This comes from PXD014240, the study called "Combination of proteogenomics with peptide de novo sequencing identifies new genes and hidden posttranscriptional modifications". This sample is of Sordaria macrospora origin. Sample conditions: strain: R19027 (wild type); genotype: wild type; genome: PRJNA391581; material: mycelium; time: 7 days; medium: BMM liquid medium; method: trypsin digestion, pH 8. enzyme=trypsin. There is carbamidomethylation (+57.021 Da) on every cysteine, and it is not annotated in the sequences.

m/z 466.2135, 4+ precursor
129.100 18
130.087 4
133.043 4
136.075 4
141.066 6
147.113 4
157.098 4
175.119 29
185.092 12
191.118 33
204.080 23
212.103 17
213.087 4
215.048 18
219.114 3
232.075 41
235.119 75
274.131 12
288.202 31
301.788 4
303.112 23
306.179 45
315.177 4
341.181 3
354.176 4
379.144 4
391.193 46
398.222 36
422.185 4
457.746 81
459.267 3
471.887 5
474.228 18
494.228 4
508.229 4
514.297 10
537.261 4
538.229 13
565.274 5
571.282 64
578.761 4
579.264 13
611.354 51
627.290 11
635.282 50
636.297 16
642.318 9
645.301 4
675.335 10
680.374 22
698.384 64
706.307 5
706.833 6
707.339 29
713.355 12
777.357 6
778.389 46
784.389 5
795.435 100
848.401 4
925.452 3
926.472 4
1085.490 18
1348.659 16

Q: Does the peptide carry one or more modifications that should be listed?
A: Yes (oxidation on M14).

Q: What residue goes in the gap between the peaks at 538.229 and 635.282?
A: Spacing 97.053 -> proline (P), residue mass 97.053.

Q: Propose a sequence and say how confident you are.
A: ACAFPDKSHAAAPM[+15.9949]SER (0.99)

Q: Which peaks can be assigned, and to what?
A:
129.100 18 ?
130.087 4 ?
133.043 4 imm. C(cam)
136.075 4 ?
141.066 6 ?
147.113 4 ?
157.098 4 ?
175.119 29 y1
185.092 12 ?
191.118 33 ?
204.080 23 a2
212.103 17 ?
213.087 4 ?
215.048 18 ?
219.114 3 ?
232.075 41 b2
235.119 75 ?
274.131 12 ?
288.202 31 ?
301.788 4 ?
303.112 23 b3
306.179 45 ?
315.177 4 ?
341.181 3 int PDK
354.176 4 ?
379.144 4 int CAF
391.193 46 y3
398.222 36 ?
422.185 4 ?
457.746 81 ?
459.267 3 ?
471.887 5 ?
474.228 18 y4-CH4SO
494.228 4 ?
508.229 4 ?
514.297 10 ?
537.261 4 ?
538.229 13 y4
565.274 5 int PDKSH
571.282 64 y5-CH4SO
578.761 4 b11++
579.264 13 ?
611.354 51 ?
627.290 11 ?
635.282 50 y5
636.297 16 ?
642.318 9 y6-CH4SO
645.301 4 ?
675.335 10 ?
680.374 22 ?
698.384 64 ?
706.307 5 ?
706.833 6 y13++
707.339 29 ?
713.355 12 y7-CH4SO
777.357 6 y7
778.389 46 ?
784.389 5 y8-CH4SO
795.435 100 ?
848.401 4 y8
925.452 3 ?
926.472 4 ?
1085.490 18 b10
1348.659 16 y13-CH4SO

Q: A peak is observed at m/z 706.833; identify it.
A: The signal at m/z 706.833 is annotated y13++: the last 13 residues (PDKSHAAAPMSER), charge 2+.

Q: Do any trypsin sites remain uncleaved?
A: Missed cleavages: 1; C-terminal to K7.

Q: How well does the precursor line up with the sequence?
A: That is an error of +0.1 ppm, since the calculated m/z is 466.2135.

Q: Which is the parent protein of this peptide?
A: Heme oxygenase-like protein (SMACR_02567, A0A8S8ZVN9), residues 241 to 257.